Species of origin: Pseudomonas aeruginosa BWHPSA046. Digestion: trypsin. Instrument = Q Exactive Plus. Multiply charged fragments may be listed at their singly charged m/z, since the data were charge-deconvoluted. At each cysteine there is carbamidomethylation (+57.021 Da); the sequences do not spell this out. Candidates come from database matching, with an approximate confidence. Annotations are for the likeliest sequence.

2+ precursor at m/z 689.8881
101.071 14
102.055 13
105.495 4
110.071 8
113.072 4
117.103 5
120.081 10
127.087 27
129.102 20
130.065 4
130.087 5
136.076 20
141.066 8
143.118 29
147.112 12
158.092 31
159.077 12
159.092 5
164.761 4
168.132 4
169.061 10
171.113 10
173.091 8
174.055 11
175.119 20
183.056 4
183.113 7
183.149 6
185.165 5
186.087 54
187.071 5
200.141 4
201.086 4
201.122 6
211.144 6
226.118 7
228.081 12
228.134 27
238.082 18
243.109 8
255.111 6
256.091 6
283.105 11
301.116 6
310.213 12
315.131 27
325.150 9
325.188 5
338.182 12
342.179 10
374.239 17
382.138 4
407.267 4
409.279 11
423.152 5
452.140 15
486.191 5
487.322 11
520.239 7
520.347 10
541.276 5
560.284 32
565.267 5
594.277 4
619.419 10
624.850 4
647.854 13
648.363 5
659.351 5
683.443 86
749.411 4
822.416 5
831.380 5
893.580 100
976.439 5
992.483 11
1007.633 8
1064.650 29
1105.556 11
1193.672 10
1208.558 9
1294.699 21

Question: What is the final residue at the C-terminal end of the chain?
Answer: K, that is, lysine.

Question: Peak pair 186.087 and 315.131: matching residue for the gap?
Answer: Spacing 129.044 -> glutamate (E), residue mass 129.043.

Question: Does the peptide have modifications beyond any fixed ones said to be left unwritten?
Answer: No modification to report.

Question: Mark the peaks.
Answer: y1 +K = 147.11; y3 +VQ = 374.24; y4 +I = 487.32; y6 +PV = 683.44; y8 +PL = 893.58; y9 +N = 1007.63; y10 +G = 1064.65; y11 +E = 1193.67; b2 +NA = 186.09; b3 +E = 315.13; b5 +GN = 486.19; y1-H2O = 129.10; y1-NH3 = 130.09; b2-NH3 = 169.06; a2 = 158.09; int(EGN-H2O) = 283.11; int(EGN) = 301.12; int(LPV) = 310.21; int(NPL) = 325.19; int(PLPV) = 407.27; int(PVIV) = 409.28; int(PLPVI) = 520.35; int(PLPVIV) = 619.42; imm. Q = 101.07; imm. E = 102.06

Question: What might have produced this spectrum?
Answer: NAEGNPLPVIVQK
Match confidence: confident

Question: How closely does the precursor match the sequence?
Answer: Theoretical m/z 689.8881; mass error 0.0 ppm.